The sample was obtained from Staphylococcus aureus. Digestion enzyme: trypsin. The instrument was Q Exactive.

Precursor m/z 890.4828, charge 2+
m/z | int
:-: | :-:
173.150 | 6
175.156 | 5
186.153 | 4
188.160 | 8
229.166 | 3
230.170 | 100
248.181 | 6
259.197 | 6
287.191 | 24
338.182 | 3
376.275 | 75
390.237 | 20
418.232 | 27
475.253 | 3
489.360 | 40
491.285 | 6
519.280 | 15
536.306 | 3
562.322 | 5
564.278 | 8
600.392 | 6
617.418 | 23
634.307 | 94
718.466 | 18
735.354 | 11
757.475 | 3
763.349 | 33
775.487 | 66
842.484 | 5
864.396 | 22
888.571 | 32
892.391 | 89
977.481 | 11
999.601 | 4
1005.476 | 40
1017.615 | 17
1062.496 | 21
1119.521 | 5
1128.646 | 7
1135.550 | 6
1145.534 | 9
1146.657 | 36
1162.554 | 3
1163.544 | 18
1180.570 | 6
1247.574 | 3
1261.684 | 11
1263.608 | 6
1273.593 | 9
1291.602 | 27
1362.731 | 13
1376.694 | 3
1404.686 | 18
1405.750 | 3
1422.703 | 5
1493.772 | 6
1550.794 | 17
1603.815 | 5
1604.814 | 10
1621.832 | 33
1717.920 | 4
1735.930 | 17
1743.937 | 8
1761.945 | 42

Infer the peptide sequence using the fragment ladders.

The 2+ precursor at m/z 890.4828 corresponds to a neutral mass of 1778.951 Da.

y ions: C-terminus first, starting mass water plus a proton (19.018):
y1 376.275: +357.257 = K(+229.16)
y2 489.360: +113.085 = L/I
y3 617.418: +128.058 = Q
y4 718.466: +101.048 = T
y5 775.487: +57.021 = G
y6 888.571: +113.084 = L/I
y7 1017.615: +129.044 = E
y8 1146.657: +129.042 = E
y9 1261.684: +115.027 = D
y10 1362.731: +101.047 = T
y11 1493.772: +131.041 = M
Taking the last y ion from MH+ leaves 286.19 = G with the terminal +229.16

The b ions, taken from the N-terminus, build up from a proton (1.007):
b1 287.191: +286.184 = G with the terminal +229.16
b2 418.232: +131.041 = M
b3 519.280: +101.048 = T
b4 634.307: +115.027 = D
b5 763.349: +129.042 = E
b6 892.391: +129.042 = E
b7 1005.476: +113.085 = L/I
b8 1062.496: +57.020 = G
b9 1163.544: +101.048 = T
b10 1291.602: +128.058 = Q
b11 1404.686: +113.084 = L/I
MH+ - H2O - last b ion: 357.26 = K(+229.16)

[TMT6plex]-GMTDEEIGTQLK[TMT6plex], calculated mass 1778.949 Da, is the peptide that was matched. The ladders do not distinguish L from I.

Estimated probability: 0.99
Annotated peaks: 230.170 cleaved tag, 259.197 a1, 287.191 b1, 376.275 y1, 390.237 a2, 418.232 b2, 489.360 y2, 491.285 a3, 519.280 b3, 600.392 y3-NH3, 617.418 y3, 634.307 b4, 718.466 y4, 735.354 a5, 757.475 y5-H2O, 763.349 b5, 775.487 y5, 864.396 a6, 888.571 y6, 892.391 b6, 977.481 a7, 999.601 y7-H2O, 1005.476 b7, 1017.615 y7, 1062.496 b8, 1128.646 y8-H2O, 1135.550 a9, 1145.534 b9-H2O, 1146.657 y8, 1163.544 b9, 1261.684 y9, 1263.608 a10, 1273.593 b10-H2O, 1291.602 b10, 1362.731 y10, 1376.694 a11, 1404.686 b11, 1493.772 y11